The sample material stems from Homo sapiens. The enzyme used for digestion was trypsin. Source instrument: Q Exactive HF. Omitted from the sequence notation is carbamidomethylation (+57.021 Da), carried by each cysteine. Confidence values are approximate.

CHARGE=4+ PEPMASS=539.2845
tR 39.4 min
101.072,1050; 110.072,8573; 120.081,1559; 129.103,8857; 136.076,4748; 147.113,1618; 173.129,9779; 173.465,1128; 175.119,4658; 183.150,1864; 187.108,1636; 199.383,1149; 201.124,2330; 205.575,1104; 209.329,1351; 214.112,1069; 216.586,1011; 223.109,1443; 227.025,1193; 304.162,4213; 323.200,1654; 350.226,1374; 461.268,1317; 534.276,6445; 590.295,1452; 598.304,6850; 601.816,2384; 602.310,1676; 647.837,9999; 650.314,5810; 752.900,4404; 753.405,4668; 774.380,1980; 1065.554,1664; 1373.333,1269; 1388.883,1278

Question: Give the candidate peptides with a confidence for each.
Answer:
1) VSYKGDPIVQHRPMLEER (0.99)

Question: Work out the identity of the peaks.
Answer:
ion	m/z
y10++	647.837
imm H	110.072
y9++	598.304
y8++	534.276
b6+	650.314
imm Y	136.076
y12++ 13C	753.405
y1+	175.119
y12++	752.900
y2+	304.162
y6+	774.380
b2+	187.108
imm Q	101.072

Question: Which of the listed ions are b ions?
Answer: b2 and b6.

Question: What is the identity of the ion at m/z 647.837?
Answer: At m/z 647.837: y10++, corresponding to the last 10 residues (VQHRPMLEER), charge 2+.

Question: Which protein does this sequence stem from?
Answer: Signal transducer and activator of transcription 3 (STAT3, P40763), residues 291 to 308.